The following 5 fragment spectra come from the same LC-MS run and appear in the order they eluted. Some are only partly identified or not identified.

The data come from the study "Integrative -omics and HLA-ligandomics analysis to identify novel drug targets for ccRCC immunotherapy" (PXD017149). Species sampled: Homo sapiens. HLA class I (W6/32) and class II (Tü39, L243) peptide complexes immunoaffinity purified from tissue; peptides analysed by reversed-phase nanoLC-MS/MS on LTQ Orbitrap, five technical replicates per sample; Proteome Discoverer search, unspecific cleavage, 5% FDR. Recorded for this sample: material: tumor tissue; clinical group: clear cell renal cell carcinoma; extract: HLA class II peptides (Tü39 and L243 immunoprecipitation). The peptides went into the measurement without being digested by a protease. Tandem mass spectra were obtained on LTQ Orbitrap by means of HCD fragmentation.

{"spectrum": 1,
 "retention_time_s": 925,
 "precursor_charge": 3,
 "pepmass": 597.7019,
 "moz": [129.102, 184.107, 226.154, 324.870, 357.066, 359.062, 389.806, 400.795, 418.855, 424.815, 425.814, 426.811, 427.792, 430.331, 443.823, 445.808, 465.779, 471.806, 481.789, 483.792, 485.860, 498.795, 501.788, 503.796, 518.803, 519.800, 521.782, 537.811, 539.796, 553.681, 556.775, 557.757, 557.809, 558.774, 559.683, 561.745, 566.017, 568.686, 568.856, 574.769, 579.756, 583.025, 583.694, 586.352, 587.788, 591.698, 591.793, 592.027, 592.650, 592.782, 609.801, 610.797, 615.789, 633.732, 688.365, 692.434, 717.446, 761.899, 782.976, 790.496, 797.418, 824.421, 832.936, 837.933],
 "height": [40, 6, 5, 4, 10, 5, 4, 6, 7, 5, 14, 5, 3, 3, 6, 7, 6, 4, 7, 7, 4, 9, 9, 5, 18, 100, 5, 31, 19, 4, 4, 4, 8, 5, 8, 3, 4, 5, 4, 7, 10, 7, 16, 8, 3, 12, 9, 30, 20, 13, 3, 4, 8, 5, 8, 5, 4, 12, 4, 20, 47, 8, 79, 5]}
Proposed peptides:
- NPPVIQEEKPKKKKK [0.25]
Precursor neutral mass: 1790.084 Da
Ions assigned:
129.102 y1-H2O
184.107 a2
557.809 b10-H2O 2+
559.683 y14 3+
591.698 precursor-H2O 3+
592.027 precursor-NH3 3+
692.434 y11 2+
790.496 y13 2+

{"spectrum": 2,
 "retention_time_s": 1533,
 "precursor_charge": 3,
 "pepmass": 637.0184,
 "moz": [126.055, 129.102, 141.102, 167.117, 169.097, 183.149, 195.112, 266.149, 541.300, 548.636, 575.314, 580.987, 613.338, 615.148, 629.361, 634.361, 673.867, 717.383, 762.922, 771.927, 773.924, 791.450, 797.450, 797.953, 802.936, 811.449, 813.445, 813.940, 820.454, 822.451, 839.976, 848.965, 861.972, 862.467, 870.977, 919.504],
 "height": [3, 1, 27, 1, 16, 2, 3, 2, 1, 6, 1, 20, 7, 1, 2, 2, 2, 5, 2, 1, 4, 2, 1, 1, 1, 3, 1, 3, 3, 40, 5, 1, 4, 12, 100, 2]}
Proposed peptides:
- APPPISGGGYRARPAKAAAT [0.90]
Calculated monoisotopic mass: 1908.0330 Da
Mass error: +0.2 ppm
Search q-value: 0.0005
Protein: Fibrinogen beta chain (FGB, P02675)
Species: Homo sapiens
Precursor neutral mass: 1908.033 Da
Ions assigned:
141.102 a2
167.117 internal-PP-CO
169.097 b2
195.112 internal-PP
266.149 b3
548.636 y17 3+
580.987 y18 3+
613.338 y19 3+
629.361 y7
673.867 y14 2+
717.383 y15 2+
773.924 y16 2+
813.445 y17-H2O 2+
813.940 y17-NH3 2+
822.451 y17 2+
861.972 y18-H2O 2+
862.467 y18-NH3 2+
870.977 y18 2+
919.504 y19 2+

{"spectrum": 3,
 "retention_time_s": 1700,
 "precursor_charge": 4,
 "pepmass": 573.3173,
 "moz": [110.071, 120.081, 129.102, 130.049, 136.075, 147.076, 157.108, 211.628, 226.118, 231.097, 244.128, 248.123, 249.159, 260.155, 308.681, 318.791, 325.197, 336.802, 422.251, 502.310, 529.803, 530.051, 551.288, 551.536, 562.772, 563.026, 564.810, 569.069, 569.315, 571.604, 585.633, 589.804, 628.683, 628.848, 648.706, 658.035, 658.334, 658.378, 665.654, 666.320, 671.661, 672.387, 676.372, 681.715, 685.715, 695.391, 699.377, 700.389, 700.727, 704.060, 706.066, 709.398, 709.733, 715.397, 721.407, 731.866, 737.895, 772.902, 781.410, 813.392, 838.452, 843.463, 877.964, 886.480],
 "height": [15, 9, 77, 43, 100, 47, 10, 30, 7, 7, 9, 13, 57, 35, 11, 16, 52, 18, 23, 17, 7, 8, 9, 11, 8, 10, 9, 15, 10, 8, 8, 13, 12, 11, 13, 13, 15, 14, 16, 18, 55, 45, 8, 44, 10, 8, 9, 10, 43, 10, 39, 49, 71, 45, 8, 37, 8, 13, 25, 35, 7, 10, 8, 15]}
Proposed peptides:
- RPAPPPISGGGYRARPAKAAATQ [0.90]
Calculated monoisotopic mass: 2289.2454 Da
Mass error: -2.3 ppm
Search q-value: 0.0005
Protein: Fibrinogen beta chain (FGB, P02675)
Species: Homo sapiens
Precursor neutral mass: 2289.240 Da
Ions assigned:
130.049 y1-NH3
136.075 imm Y
147.076 y1
211.628 b4 2+
226.118 internal-AAT-H2O
231.097 y2-NH3
244.128 internal-AAT
248.123 y2
260.155 b5 2+
308.681 b6 2+
325.197 b3
422.251 b4
658.035 b20 3+
681.715 b21 3+
715.397 b22 3+
737.895 y15 2+
772.902 y16-NH3 2+
781.410 y16 2+
877.964 y18-NH3 2+
886.480 y18 2+

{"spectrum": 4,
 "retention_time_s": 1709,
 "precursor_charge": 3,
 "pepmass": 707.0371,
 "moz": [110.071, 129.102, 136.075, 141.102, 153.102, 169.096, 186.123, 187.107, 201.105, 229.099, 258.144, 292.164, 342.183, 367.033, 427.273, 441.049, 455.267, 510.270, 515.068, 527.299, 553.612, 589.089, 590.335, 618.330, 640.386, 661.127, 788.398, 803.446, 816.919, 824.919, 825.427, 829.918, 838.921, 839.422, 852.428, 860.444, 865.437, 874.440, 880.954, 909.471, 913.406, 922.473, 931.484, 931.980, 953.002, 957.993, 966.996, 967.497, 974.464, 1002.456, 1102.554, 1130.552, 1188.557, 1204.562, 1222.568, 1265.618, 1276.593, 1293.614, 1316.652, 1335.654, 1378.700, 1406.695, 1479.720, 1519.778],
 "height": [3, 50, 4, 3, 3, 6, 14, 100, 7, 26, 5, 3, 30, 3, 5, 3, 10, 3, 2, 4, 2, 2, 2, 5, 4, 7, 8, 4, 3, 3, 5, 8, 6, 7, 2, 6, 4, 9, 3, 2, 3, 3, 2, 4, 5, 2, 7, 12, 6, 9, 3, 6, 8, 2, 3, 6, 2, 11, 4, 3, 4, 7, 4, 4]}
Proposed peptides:
- GKPMIIYKGGTSREGGQTAPA [0.90]
Calculated monoisotopic mass: 2118.0892 Da
Mass error: +0.1 ppm
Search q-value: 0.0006
Protein: Gelsolin (GSN, P06396)
Species: Homo sapiens
Precursor neutral mass: 2118.089 Da
Ions assigned:
136.075 imm Y
169.096 b2-NH3
186.123 b2
187.107 y2
201.105 internal-PM-CO
229.099 internal-PM
258.144 y3
292.164 internal-YK
342.183 internal-PMI
455.267 internal-PMII
510.270 b5-NH3
527.299 b5
618.330 internal-PMIIY
640.386 b6
788.398 y16-NH3 2+
803.446 b7
816.919 b16 2+
880.954 b17 2+
922.473 b18-H2O 2+
931.484 b18 2+
931.980 b18 2+ isotope
957.993 b19-H2O 2+
966.996 b19 2+
967.497 y19 2+
1188.557 y13
1316.652 y14
1479.720 y15

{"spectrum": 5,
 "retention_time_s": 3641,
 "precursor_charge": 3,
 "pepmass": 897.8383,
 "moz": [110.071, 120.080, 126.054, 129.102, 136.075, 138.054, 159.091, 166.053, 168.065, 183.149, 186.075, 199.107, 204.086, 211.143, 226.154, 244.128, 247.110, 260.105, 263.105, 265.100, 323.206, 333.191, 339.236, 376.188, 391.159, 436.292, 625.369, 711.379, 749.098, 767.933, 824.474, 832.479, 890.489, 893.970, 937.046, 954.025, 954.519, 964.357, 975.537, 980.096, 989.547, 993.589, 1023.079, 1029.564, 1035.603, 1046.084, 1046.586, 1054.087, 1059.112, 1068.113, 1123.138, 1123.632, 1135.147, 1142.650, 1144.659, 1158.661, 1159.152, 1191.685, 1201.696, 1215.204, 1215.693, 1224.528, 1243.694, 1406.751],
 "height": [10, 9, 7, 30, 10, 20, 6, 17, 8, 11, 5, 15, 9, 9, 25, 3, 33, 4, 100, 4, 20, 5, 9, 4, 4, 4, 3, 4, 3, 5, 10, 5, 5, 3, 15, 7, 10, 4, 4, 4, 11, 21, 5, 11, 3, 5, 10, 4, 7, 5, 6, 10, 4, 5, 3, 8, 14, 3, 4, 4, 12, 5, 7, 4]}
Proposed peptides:
- LPKPPKPVSKMRMATPLLMQALPM(ox) [0.90]
Calculated monoisotopic mass: 2690.4872 Da
Mass error: +2.2 ppm
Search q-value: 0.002
Protein: HLA class II histocompatibility antigen gamma chain (CD74, P04233)
Species: Homo sapiens
Precursor neutral mass: 2690.493 Da
Ions assigned:
166.053 y1
183.149 a2
199.107 y2-CH4SO
211.143 b2
263.105 y2
323.206 internal-PKP
339.236 b3
376.188 y3
436.292 b4
937.046 b17 2+
993.589 b18 2+
1059.112 b19 2+
1123.138 b20 2+
1123.632 b20 2+ isotope
1158.661 b21 2+
1215.204 b22 2+